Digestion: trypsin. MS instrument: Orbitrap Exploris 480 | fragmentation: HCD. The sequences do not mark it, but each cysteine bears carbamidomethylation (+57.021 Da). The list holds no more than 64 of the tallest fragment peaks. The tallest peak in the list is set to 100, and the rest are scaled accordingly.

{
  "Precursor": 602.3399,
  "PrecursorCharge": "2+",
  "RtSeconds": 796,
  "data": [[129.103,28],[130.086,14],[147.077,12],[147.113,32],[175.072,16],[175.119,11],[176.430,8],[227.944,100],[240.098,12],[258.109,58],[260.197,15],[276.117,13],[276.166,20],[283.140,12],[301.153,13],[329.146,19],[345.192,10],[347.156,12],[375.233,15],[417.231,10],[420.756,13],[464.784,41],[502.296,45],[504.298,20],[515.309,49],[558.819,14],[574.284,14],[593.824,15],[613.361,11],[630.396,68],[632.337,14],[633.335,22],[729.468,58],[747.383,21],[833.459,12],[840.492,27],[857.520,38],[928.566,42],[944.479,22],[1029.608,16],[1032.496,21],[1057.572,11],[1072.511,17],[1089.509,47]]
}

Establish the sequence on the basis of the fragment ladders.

Since the precursor at m/z 602.3399 has charge 2+, its neutral mass is 1202.665 Da.

y series (read from the C-terminus; start 19.018, water plus a proton):
y1 147.113: +128.095 = K
y2 260.197: +113.084 = L/I
y4 502.296: +242.099 = possibly N + Q
y5 630.396: +128.100 = K
y6 729.468: +99.072 = V
y7 857.520: +128.052 = Q
y8 928.566: +71.046 = A
y9 1029.608: +101.042 = T
Delta (MH+ - last y): 174.06 = tentatively S + S

Start at 1.007 (a proton) and follow the b series from the N-terminus:
b2 175.072: +174.065 = tentatively S + S
b3 276.117: +101.045 = T
b4 347.156: +71.039 = A
b6 574.284: +227.128 = possibly A + R, or L/I + N, or Q + V
b ion 944.479: +370.195 = an open gap
b ion 1057.572: +113.093 = L/I
From: last b ion; to: whole peptide (MH+ - H2O); difference: 128.09 = K

These steps get as far as <174.065>TAQVK<242.099>LK, leaving the gaps open. L is written for L/I.

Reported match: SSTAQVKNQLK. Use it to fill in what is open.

- SS: calculated 174.064, observed 174.065
- NQ: calculated 242.102, observed 242.099
Peptide mass: 1202.662 Da (calculated).

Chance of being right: 99%
Assigned peaks: y1-H2O 129.103; y1-NH3 130.086; a2 147.077; y1 147.113; b2 175.072; b3-H2O 258.109; y2 260.197; b3 276.117; int(TAQ-H2O) 283.140; int(TAQ) 301.153; b4-H2O 329.146; b4 347.156; y7-NH3²⁺ 420.756; y8²⁺ 464.784; y4 502.296; y9²⁺ 515.309; y10²⁺ 558.819; b6 574.284; parent-NH3²⁺ 593.824; y5-NH3 613.361; y5 630.396; y6 729.468; y7-NH3 840.492; y7 857.520; y8 928.566; b9 944.479; y9 1029.608; b10 1057.572